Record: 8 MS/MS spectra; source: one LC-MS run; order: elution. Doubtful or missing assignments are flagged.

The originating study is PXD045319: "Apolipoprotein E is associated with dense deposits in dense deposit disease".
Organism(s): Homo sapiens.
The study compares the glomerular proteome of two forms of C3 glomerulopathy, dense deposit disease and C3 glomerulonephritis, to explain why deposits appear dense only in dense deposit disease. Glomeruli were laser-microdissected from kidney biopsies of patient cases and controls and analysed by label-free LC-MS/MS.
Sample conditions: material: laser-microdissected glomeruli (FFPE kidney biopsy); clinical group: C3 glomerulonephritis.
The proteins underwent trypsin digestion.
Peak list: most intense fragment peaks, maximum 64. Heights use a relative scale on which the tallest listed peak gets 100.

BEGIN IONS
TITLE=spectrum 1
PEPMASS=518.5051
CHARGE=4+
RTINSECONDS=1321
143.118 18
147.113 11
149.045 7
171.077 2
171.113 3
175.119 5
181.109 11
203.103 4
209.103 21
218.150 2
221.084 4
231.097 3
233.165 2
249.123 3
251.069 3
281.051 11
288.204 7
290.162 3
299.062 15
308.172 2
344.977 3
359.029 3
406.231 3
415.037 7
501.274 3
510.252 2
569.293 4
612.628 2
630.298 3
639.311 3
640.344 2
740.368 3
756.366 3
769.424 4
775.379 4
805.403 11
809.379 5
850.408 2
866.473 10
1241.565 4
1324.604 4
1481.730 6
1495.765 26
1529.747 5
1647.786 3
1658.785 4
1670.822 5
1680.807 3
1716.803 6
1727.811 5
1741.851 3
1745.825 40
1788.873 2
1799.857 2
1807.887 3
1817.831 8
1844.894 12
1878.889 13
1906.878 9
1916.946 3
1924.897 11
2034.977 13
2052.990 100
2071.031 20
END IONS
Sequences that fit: no peptide assigned

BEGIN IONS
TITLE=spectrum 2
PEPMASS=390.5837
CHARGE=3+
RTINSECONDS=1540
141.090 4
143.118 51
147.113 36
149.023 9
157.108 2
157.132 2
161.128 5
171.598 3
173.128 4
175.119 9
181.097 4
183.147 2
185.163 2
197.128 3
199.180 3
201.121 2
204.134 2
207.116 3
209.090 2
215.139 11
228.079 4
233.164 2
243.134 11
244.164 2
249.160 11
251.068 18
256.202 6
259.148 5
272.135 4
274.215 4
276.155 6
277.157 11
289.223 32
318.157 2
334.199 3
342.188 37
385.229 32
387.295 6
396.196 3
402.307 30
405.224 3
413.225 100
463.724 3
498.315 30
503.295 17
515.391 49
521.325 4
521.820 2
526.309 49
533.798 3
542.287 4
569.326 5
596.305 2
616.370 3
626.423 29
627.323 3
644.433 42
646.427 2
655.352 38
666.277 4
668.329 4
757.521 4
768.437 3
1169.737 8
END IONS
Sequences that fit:
1. RQGALELIKK[Methyl], 0.60
2. RQGALELIK[Methyl]K, 0.30
Interpreted peaks under the best match: 413.225 [b4] | 143.118 [y1-H2O] | 515.391 [y4] | 526.309 [b5] | 644.433 [y5] | 655.352 [b6] | 342.188 [b3] | 385.229 [a4] | 289.223 [y2] | 498.315 [y9-H2O++] | 402.307 [y3] | 626.423 [y5-H2O] | 215.139 [internal LE-CO] | 243.134 [internal LE] | 1169.737 [precursor] | 161.128 [y1] | 757.521 [y6] | 768.437 [b7] | 207.116 [b4++] | 171.598 [b3++] | 396.196 [b4-NH3]

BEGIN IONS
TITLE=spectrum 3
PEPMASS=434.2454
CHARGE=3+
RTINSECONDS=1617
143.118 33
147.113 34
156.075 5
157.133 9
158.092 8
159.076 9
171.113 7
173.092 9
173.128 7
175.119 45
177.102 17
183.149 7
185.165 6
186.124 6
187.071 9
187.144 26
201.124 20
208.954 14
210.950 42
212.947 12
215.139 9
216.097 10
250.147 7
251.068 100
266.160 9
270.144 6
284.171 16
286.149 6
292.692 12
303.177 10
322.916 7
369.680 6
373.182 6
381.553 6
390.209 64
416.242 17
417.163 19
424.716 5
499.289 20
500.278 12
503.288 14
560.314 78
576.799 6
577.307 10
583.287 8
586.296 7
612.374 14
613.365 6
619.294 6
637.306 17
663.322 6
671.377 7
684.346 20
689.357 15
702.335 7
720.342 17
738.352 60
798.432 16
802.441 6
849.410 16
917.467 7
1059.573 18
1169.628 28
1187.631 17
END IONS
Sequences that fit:
1. LQK[Methyl]DLEGLSQR, 0.90
Interpreted peaks: 560.314 [y5] | 390.209 [y3] | 175.119 [y1] | 1169.628 [y10-H2O] | 499.289 [b4] | 1059.573 [y9] | 1187.631 [y10] | 798.432 [b7] | 689.357 [y6] | 503.288 [y4] | 612.374 [b5] | 303.177 [y2] | 158.092 [y1-NH3] | 250.147 [b4++] | 917.467 [y8] | 286.149 [y2-NH3] | 373.182 [y3-NH3] | 802.441 [y7]

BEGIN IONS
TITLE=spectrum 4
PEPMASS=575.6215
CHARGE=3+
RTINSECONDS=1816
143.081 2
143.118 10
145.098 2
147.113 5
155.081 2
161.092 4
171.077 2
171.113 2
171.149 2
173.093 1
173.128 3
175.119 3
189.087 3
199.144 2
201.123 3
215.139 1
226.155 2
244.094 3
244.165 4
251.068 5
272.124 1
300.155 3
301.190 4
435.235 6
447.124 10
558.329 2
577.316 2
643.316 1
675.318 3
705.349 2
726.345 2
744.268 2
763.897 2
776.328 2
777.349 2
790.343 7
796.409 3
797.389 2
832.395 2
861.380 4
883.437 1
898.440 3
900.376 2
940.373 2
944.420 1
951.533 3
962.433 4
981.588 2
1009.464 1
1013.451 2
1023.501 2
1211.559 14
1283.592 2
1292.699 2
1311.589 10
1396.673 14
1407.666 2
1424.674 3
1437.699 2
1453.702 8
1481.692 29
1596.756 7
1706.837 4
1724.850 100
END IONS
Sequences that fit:
1. C[Carbamidomethyl]SGQ[Ammonia-loss]RGDRGPIGSIGPK, 0.70
Interpreted peaks: 1724.850 [precursor] | 1481.692 [b15] | 1396.673 [a14] | 1311.589 [b13] | 1453.702 [a15] | 147.113 [y1] | 244.165 [y2] | 301.190 [y3] | 1424.674 [b14] | 1407.666 [b14-NH3] | 940.373 [b9-NH3] | 1283.592 [a13] | 1292.699 [y13-NH3] | 744.268 [b7] | 900.376 [b8] | 558.329 [y6] | 981.588 [y10] | 226.155 [y2-H2O] | 577.316 [y12++]

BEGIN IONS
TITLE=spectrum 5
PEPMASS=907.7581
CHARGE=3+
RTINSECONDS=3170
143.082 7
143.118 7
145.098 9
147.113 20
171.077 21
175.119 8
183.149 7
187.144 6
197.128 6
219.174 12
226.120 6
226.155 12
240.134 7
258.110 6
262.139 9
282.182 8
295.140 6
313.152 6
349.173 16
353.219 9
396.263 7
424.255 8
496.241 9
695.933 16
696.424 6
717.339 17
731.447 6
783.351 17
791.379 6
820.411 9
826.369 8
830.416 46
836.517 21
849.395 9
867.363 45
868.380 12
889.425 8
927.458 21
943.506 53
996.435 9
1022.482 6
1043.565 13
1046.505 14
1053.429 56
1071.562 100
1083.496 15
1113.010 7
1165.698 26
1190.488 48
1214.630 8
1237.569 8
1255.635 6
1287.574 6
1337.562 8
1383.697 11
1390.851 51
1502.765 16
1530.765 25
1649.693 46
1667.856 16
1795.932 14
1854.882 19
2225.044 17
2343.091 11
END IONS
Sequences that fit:
1. YRYAYLLQPSQFHGEPC[Carbamidomethyl]NFSDK isolated at M+1, 0.99
Interpreted peaks: 1071.562 [b8] | 1053.429 [y9] | 943.506 [b7] | 1190.488 [y10] | 830.416 [b6] | 1649.693 [y14] | 867.363 [y7] | 1530.765 [b12] | 927.458 [b15++] | 147.113 [y1] | 717.339 [b5] | 2225.044 [b18] | 1667.856 [b13] | 349.173 [y3] | 1043.565 [a8] | 1383.697 [b11] | 262.139 [y2] | 496.241 [y4] | 1337.562 [y11] | 1113.010 [b18++] | 295.140 [internal QPS-H2O] | 226.120 [internal QP] | 313.152 [internal QPS] | 1287.574 [b21++] | 1255.635 [b10]

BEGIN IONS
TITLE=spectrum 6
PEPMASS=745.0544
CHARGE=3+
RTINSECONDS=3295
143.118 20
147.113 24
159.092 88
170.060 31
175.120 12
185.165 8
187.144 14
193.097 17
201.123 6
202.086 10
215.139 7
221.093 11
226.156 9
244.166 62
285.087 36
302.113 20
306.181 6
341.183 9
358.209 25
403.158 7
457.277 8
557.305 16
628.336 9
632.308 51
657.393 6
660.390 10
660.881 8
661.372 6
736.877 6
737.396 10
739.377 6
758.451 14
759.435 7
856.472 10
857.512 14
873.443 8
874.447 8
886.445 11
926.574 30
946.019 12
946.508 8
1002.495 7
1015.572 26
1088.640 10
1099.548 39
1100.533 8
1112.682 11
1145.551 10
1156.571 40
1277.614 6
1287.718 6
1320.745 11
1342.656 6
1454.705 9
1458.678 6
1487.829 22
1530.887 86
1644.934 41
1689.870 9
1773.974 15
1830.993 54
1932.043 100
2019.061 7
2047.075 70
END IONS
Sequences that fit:
1. WDTGENPIYK[Methyl]SAVTTVVNPK, 0.90
Interpreted peaks: 1932.043 [y18] | 159.092 [imm W] | 1530.887 [y14] | 2047.075 [y19] | 244.166 [y2] | 1830.993 [y17] | 1644.934 [y15] | 1015.572 [y10] | 358.209 [y3] | 147.113 [y1] | 302.113 [b2] | 1773.974 [y16] | 857.512 [y8] | 1320.745 [y12] | 226.156 [y2-H2O] | 341.183 [y3-NH3] | 660.881 [y12++] | 457.277 [y4] | 403.158 [b3] | 201.123 [internal VT] | 1458.678 [b13-NH3] | 657.393 [y6] | 739.377 [precursor-NH3+++] | 306.181 [internal YK[Methyl]]

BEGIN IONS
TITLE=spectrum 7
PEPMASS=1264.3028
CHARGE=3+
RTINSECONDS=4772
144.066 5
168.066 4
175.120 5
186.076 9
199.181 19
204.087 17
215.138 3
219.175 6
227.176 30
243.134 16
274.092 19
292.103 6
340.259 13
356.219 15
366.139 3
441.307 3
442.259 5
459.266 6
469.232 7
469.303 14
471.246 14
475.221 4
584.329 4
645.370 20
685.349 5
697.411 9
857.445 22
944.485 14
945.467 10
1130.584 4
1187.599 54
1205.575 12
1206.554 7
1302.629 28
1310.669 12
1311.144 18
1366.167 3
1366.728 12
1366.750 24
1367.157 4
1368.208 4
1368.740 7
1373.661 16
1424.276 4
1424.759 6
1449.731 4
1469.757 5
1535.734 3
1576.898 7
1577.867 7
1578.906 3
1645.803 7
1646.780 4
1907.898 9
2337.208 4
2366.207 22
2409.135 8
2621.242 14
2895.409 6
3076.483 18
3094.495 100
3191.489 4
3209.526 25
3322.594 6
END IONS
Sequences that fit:
1. LILELDPTFEPIPTHMNALGSQAN[Deamidated]GSVSPDSVGGGLR, 0.90
Interpreted peaks: 3094.495 [y31] | 1187.599 [y13] | 227.176 [b2] | 1302.629 [y14] | 3209.526 [y32] | 857.445 [y9] | 645.370 [y7] | 199.181 [a2] | 3076.483 [y31-H2O] | 1373.661 [y15] | 243.134 [internal LE] | 356.219 [internal ILE] | 944.485 [y10] | 469.303 [b4] | 471.246 [internal LELD] | 340.259 [b3] | 1205.575 [y25++] | 697.411 [b6] | 1645.803 [y18] | 3322.594 [y33] | 459.266 [y5] | 175.120 [y1] | 475.221 [internal PTFE] | 1130.584 [y12] | 3191.489 [y32-H2O] | 1366.167 [b26-NH3++] | 215.138 [internal LE-CO] | 441.307 [a4]

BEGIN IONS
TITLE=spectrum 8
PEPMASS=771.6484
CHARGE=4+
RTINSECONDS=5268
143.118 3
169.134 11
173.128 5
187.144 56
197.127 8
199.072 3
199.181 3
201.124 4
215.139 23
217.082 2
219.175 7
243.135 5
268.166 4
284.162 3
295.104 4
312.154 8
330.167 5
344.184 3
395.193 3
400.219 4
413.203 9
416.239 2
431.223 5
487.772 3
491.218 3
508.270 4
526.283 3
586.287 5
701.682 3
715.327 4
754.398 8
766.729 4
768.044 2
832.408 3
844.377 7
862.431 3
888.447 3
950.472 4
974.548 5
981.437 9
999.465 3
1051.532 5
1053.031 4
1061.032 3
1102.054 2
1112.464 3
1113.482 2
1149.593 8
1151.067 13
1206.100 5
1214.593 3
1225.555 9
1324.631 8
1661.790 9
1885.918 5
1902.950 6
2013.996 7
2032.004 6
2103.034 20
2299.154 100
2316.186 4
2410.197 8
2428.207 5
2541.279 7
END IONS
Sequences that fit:
1. TIESILEPVAQQISHLVIMHEEGEVD[Dehydrated]GK, 0.80
2. TIESILEPVAQQISHLVIMHEEGE[Dehydrated]VDGK, 0.05
Interpreted peaks under the best match: 187.144 [a2] | 215.139 [b2] | 1225.555 [y11] | 981.437 [y9] | 1661.790 [y15] | 413.203 [b4-H2O] | 1149.593 [y21++] | 2410.197 [y22-NH3] | 1324.631 [y12] | 197.127 [b2-H2O] | 2013.996 [y18-NH3] | 844.377 [y8] | 1902.950 [y17] | 330.167 [internal IES] | 1885.918 [y17-NH3] | 243.135 [internal IE] | 1051.532 [y19++] | 173.128 [internal SI-CO] | 586.287 [y6] | 431.223 [b4] | 201.124 [internal SI] | 715.327 [y7] | 766.729 [y21+++] | 400.219 [y4] | 268.166 [internal PVA] | 491.218 [y9++] | 199.072 [internal ES-H2O] | 344.184 [b3] | 1112.464 [y10] | 526.283 [b5-H2O] | 217.082 [internal ES]